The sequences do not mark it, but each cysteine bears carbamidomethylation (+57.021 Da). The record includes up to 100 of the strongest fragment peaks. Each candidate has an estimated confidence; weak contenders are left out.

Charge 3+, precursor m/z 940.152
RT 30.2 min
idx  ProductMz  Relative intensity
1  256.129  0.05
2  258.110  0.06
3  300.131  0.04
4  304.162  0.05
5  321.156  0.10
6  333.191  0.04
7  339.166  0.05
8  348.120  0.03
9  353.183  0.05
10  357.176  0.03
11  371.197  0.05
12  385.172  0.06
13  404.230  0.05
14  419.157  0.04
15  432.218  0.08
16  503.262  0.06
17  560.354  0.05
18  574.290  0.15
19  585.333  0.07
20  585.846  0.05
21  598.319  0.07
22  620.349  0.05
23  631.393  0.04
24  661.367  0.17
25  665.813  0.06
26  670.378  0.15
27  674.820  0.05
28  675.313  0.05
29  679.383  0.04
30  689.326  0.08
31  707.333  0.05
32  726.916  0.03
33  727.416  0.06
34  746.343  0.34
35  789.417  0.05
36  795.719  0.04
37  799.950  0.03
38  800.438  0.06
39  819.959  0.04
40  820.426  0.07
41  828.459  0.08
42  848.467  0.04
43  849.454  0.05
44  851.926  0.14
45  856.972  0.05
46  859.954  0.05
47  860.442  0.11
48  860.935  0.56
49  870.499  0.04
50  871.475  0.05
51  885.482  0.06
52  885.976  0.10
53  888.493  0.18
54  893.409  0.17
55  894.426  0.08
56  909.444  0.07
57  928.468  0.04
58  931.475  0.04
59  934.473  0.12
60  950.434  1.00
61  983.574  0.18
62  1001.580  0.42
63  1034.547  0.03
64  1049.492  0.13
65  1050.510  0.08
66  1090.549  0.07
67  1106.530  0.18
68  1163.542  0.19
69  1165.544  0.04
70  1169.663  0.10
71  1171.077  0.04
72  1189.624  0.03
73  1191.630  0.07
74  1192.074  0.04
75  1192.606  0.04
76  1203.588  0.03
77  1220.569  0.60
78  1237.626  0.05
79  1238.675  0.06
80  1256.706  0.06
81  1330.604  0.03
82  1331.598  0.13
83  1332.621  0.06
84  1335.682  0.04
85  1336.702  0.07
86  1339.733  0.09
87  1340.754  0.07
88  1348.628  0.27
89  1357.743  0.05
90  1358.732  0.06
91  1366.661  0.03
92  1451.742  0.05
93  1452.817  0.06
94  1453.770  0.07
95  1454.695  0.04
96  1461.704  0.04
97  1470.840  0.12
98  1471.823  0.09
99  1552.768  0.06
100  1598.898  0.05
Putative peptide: EQLAPHLVLPASTLQGGGVGFGDAAQER
P(correct): 0.99
Calculated mass: 2817.4410 Da; Source protein: Zinc ribbon domain-containing protein (MXAN_1984, Q1DAV4); Protein positions: 234-261; Organism: Myxococcus xanthus; Measured neutral mass: 2817.434 Da; Order taken from the database: E1-Q2, A4-L7, P10-A11, E27-R28
Fragment annotation:
256.129 → int(PAS)
258.110 → b2
300.131 → int(QGGG)
304.162 → y2
353.183 → b3-H2O
357.176 → int(PAST)
371.197 → b3
432.218 → y3
503.262 → y4
560.354 → int(PHLVL)
574.290 → y5
585.333 → b11 2+
598.319 → int(PASTLQ)
620.349 → b12-NH3 2+
665.813 → y14-H2O 2+
670.378 → b13-H2O 2+
674.820 → y14 2+
679.383 → b13 2+
689.326 → y6
726.916 → b14-H2O 2+
727.416 → b14-NH3 2+
746.343 → y7
789.417 → b7
799.950 → b15 2+
819.959 → b16-NH3 2+
828.459 → b16 2+
848.467 → b17-NH3 2+
851.926 → y18-H2O 2+
856.972 → b17 2+
870.499 → b8-H2O
871.475 → b8-NH3
885.482 → b18 2+
885.976 → b18 2+ isotope
888.493 → b8
893.409 → y8
909.444 → y19 2+
934.473 → precursor-NH3 3+
950.434 → y9
983.574 → b9-H2O
1001.580 → b9
1049.492 → y10
1106.530 → y11
1163.542 → y12
1169.663 → b11
1220.569 → y13
1238.675 → b12-H2O
1256.706 → b12
1330.604 → y14-H2O
1331.598 → y14-NH3
1336.702 → y27-NH3 2+
1339.733 → b13-H2O
1348.628 → y14
1357.743 → b13
1452.817 → b14-H2O
1461.704 → y15
1470.840 → b14
1598.898 → b15

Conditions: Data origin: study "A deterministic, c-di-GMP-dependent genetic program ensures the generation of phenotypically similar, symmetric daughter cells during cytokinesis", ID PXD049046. The biological source of the sample is Myxococcus xanthus. Sample conditions: material: cells; treatment: biotin 100 µM and cephalexin 35 µg/ml; time: 4 h; medium: 1% CTT liquid medium; extract: streptavidin enrichment of biotinylated proteins, on-bead tryptic digest. Protease used: trypsin. Instrument: Orbitrap Exploris 480; fragmentation: HCD.